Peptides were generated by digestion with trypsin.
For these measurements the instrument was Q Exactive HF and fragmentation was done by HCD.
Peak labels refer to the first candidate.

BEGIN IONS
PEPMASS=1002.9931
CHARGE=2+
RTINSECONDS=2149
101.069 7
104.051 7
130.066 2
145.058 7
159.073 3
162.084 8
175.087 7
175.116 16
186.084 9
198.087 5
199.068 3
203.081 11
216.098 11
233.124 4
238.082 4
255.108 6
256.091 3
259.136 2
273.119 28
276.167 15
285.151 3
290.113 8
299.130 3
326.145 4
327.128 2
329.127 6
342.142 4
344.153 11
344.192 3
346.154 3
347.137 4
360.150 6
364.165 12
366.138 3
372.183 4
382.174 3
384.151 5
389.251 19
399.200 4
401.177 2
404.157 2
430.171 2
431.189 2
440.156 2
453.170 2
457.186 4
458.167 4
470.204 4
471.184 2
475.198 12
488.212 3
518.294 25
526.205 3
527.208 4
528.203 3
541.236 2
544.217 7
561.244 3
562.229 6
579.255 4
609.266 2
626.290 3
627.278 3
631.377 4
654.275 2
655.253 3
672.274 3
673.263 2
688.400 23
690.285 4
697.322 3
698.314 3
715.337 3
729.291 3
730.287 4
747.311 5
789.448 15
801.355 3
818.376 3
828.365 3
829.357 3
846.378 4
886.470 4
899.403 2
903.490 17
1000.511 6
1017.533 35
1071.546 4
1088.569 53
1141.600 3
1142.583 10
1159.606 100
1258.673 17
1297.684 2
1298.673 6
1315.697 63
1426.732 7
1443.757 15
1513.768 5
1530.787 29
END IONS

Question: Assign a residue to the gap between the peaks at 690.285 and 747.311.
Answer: The residue matching the gap of 57.026 is glycine (G), residue mass 57.021.

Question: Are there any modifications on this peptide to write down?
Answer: No, none to report.

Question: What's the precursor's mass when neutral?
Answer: Take the m/z, subtract 1.00728, multiply what remains by 2, and you get 2003.972 Da.

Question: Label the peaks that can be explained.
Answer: 104.051 = imm M, 198.087 = int QS-H2O, 216.098 = int QS, 255.108 = int SGQ-H2O, 273.119 = int SGQ, 276.167 = y2, 329.127 = b4-H2O, 347.137 = b4, 360.150 = int SGQS, 389.251 = y3, 401.177 = int GQSQ, 457.186 = b5-H2O, 458.167 = b5-NH3, 475.198 = b5, 518.294 = y4, 544.217 = b6-H2O, 562.229 = b6, 631.377 = y5, 672.274 = b7-H2O, 673.263 = b7-NH3, 688.400 = y6, 690.285 = b7, 730.287 = b8-NH3, 747.311 = b8, 789.448 = y7, 828.365 = b9-H2O, 829.357 = b9-NH3, 846.378 = b9, 886.470 = y8-NH3, 899.403 = b10-H2O, 903.490 = y8, 1000.511 = y9-NH3, 1017.533 = y9, 1071.546 = y10-NH3, 1088.569 = y10, 1141.600 = y11-H2O, 1142.583 = y11-NH3, 1159.606 = y11, 1258.673 = y12, 1297.684 = y13-H2O, 1298.673 = y13-NH3, 1315.697 = y13, 1426.732 = y14-NH3, 1443.757 = y14, 1513.768 = y15-NH3, 1530.787 = y15

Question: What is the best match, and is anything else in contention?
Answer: MASGQSQGVAANNTGIELTR (prob. 0.99)

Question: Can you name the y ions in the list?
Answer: y2, y3, y4, y5, y6, y7, y8, y9, y10, y11, y12, y13, y14 and y15.

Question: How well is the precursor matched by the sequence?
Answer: The expected m/z is 1002.9920, making the error +1.1 ppm.

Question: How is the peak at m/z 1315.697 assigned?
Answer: The peak at m/z 1315.697 comes from y13, that is, the last 13 residues (GVAANNTGIELTR), charge 1+.

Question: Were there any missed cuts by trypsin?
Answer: No, none.